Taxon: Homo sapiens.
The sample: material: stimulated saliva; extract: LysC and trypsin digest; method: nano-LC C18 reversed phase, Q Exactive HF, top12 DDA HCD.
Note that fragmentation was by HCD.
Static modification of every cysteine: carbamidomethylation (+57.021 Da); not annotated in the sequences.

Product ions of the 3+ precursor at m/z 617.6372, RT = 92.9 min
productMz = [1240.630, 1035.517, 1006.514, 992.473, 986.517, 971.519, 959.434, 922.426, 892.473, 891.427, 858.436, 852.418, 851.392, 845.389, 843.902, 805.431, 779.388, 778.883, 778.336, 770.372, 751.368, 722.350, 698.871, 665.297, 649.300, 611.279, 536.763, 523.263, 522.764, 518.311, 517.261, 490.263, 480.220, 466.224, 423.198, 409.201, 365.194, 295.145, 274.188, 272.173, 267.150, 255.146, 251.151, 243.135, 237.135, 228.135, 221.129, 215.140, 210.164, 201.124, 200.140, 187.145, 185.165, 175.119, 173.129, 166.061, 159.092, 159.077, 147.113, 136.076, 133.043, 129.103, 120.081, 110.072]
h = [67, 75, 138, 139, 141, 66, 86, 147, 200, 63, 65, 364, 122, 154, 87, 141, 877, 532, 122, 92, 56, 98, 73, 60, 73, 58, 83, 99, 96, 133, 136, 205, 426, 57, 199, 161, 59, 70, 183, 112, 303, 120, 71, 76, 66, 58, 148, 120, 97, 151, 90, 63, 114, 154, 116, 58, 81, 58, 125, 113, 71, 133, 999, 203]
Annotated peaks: 110.072 -> immonium H, 120.081 -> immonium F, 133.043 -> immonium C(cam), 175.119 -> y1, 200.140 -> internal NI-CO, 228.135 -> internal NI, 255.146 -> y2-NH3, 267.150 -> a2, 272.173 -> y2, 295.145 -> b2, 365.194 -> internal HNI, 423.198 -> b6++, 480.220 -> b7++, 518.311 -> y4, 536.763 -> b8++, 611.279 -> b4, 698.871 -> y11++, 770.372 -> y12-NH3++, 778.883 -> y12++, 779.388 -> y6, 843.902 -> y13-NH3++, 845.389 -> b6, 852.418 -> y13++, 892.473 -> y7, 959.434 -> b7, 1006.514 -> y8, 1240.630 -> y10
Candidate: FFCRPHNICTFVPR
P(correct): 99%
Precursor error: +1.6 ppm
Matched intensity: 60%
From protein: Myeloblastin (PRTN3, P24158)
Residues: 180-193
Neutral mass: 1849.890 Da
Order taken from the database: P5-H6, C9-T10, F11-V12